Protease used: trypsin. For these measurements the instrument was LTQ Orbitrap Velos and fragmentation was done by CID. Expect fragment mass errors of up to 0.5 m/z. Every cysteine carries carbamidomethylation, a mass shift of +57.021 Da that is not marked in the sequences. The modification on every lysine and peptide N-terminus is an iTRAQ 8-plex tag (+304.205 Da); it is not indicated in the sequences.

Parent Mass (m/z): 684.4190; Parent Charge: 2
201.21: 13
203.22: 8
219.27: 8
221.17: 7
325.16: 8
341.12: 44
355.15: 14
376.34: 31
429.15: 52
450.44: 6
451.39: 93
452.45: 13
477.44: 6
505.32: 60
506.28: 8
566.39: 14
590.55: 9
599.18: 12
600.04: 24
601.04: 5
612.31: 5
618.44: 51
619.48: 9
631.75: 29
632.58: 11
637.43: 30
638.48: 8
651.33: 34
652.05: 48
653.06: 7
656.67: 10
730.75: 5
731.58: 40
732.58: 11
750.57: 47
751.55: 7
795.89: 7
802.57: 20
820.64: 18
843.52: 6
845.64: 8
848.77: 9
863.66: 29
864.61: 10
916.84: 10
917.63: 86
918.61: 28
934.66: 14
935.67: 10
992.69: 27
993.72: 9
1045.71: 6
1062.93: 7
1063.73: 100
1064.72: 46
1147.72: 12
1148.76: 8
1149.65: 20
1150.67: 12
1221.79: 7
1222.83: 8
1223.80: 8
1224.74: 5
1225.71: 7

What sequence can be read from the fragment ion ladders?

The neutral mass of the precursor (m/z 684.4190, 2+) is 1366.823 Da.

y series from the C-terminal end, starting value H2O + H+ (19.018):
y1 451.39: +432.37 = K(+304.21)
y2 566.39: +115.00 = D
y3 637.43: +71.04 = A
y4 750.57: +113.14 = L/I
y5 863.66: +113.09 = L/I
y6 992.69: +129.03 = E
From the final y ion to the whole peptide (MH+): 375.14 = A with the terminal +304.21

b ions read from the N-terminal end; the starting point is a proton (1.007):
b1 376.34: +375.33 = A with the terminal +304.21
b2 505.32: +128.98 = E
b3 618.44: +113.12 = L/I
b4 731.58: +113.14 = L/I
b5 802.57: +70.99 = A
b6 917.63: +115.06 = D
End of the b ladder to MH+ - H2O: 432.19 = K(+304.21)

The peptide comes out as AEIIADK, calculated mass 1366.828 Da. The ladders do not distinguish L from I.

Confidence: confident, 99%
Matched peaks: b(1) 376.34; y(1) 451.39; y(1) M+1 452.45; a(2) 477.44; b(2) 505.32; b(2) M+1 506.28; y(2) 566.39; a(3) 590.55; b(3) 618.44; y(3) 637.43; y(3) M+1 638.48; b(4) 731.58; b(4) M+1 732.58; y(4) 750.57; y(4) M+1 751.55; b(5) 802.57; y(5)-H2O 845.64; y(5) 863.66; y(5) M+1 864.61; b(6) 917.63; b(6) M+1 918.61; y(6) 992.69; y(6) M+1 993.72